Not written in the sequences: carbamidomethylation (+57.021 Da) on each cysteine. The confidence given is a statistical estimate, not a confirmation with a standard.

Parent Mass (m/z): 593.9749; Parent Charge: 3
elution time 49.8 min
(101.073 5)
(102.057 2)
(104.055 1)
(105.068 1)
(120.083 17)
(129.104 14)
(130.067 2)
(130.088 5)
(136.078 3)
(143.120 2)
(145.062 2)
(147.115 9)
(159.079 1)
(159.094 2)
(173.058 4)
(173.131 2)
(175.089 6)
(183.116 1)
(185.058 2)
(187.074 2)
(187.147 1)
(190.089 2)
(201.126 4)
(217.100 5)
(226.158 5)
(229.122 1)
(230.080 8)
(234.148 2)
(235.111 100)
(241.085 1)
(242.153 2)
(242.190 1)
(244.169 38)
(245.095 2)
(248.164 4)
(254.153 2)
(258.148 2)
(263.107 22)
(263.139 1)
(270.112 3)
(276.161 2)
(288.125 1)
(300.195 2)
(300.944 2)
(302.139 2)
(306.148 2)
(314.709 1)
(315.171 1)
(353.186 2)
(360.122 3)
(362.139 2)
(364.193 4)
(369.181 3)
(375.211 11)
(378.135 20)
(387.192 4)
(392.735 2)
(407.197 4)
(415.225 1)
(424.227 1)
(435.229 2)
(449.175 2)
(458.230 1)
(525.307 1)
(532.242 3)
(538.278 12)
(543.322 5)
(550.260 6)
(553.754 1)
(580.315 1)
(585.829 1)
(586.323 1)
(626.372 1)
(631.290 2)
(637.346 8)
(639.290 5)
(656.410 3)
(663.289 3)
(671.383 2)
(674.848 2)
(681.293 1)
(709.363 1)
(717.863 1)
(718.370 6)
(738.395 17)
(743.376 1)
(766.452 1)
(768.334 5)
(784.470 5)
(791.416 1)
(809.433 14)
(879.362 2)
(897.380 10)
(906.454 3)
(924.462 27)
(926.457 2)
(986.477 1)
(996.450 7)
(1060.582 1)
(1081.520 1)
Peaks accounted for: 147.115 is y1, 276.161 is y2, 407.197 is y3, 639.290 is y5, 768.334 is y6, 897.380 is y7, 996.450 is y8, 242.190 is b2, 543.322 is b5, 656.410 is b6, 784.470 is b7, 392.735 is b7(2+), 129.104 is y1-18, 130.088 is y1-17, 258.148 is y2-18, 130.067 is y2-17(2+), 879.362 is y7-18, 553.754 is y9-18(2+), 525.307 is b5-18, 766.452 is b7-18, 101.073 is immonium Q, 102.057 is immonium E, 104.055 is immonium M
Likeliest peptide: IKDSVLQVEETMMEK
Posterior probability: 0.90
Alternative assignments: nothing close
Molecular formula: C75H130N18O27S2; Calculated monoisotopic mass: 1778.8794 Da; Precursor mass error: +13.2 ppm; Share of listed intensity explained: 18%; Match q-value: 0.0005; Protein: Endonuclease III (nth, A0A2R8A118); Organism: Carnobacterium divergens; Measured neutral mass: 1778.903 Da; Order taken from the database: I1-K2, D3-V5, T11-M12
Looks chimeric with: DFDATVYMPK [z=2] - 244.169 is y2, 263.107 is b2, 375.211 is y3, 378.135 is b3, 449.175 is b4, 538.278 is y4, 637.346 is y5, 738.395 is y6, 809.433 is y7, 924.462 is y8

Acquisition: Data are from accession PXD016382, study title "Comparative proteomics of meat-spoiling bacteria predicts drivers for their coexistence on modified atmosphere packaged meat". Recorded for this sample: material: bacterial cells; medium: meat simulation medium; time: exponential growth phase. Digested with trypsin. Note that the data were acquired on Q Exactive HF-X with HCD fragmentation.